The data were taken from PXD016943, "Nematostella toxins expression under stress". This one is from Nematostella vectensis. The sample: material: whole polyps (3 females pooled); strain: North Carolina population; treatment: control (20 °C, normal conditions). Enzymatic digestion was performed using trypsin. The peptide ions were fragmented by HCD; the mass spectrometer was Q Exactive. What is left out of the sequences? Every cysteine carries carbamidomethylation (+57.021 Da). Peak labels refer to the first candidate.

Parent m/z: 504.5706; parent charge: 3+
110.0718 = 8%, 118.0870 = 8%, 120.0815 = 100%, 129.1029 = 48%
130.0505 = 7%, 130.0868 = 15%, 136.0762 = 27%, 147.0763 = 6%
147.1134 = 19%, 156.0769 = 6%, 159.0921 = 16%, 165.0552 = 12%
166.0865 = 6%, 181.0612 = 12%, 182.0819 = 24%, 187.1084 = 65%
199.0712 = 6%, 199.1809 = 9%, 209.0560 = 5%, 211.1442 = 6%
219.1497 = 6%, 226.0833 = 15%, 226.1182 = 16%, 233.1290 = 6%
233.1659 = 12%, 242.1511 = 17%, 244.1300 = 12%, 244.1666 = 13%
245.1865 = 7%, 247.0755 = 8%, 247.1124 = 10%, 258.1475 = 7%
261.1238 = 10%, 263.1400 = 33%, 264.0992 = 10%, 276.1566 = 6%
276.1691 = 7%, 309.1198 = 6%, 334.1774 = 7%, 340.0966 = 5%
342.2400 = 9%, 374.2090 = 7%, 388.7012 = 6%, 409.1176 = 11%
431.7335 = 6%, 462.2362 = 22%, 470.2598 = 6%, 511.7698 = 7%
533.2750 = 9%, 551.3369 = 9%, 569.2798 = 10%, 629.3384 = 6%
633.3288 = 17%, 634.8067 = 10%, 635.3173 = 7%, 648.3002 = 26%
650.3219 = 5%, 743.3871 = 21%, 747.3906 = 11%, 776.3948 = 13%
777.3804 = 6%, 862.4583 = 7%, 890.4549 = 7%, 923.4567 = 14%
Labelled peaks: 147.11 [y1], 276.16 [y2], 462.24 [y3], 533.28 [y4], 648.30 [y5], 776.39 [y6], 388.70 [y6^2+], 923.46 [y7], 511.77 [y8^2+], 569.28 [y9^2+], 634.81 [y10^2+], 129.10 [y1-18], 130.09 [y1-17], 258.15 [y2-18], 226.08 [b2-18], 120.08 [imm. F], 159.09 [imm. W]
Best match: ENMDVFKDAWEK
Confidence: high, 99%
Alternative assignments: -
PTMs: none | Bonds covered: 10 of 11 | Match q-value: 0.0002 | Protein's organism: Nematostella vectensis | Precursor neutral mass: 1510.690 Da